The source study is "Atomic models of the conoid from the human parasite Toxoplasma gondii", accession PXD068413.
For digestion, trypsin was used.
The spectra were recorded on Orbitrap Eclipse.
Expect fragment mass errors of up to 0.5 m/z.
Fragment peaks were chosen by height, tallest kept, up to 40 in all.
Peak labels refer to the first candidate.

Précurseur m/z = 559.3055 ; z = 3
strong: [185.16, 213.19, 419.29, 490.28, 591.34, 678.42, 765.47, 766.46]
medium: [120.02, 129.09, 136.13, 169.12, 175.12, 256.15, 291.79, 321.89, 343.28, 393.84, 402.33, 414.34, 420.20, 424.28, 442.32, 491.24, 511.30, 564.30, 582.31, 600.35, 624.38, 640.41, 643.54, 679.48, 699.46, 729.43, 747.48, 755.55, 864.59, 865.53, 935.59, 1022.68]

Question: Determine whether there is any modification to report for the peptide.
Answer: Negative.

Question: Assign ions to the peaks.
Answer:
y1 +R	175.12
y3 +PF	419.29
y4 +A	490.28
y5 +T	591.34
y6 +S	678.42
y7 +S	765.47
y8 +V	864.59
y9 +A	935.59
y10 +S	1022.68
b2 +VL	213.19
y3-NH3	402.33
y7-H2O	747.48
a2	185.16
immonium F	120.02
y3 isotope	420.20
y4 isotope	491.24
y6 isotope	679.48
y7 isotope	766.46
y8 isotope	865.53

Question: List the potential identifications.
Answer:
* VLPASSVSAVSSTAPFR: high, 99%

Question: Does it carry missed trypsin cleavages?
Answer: Zero.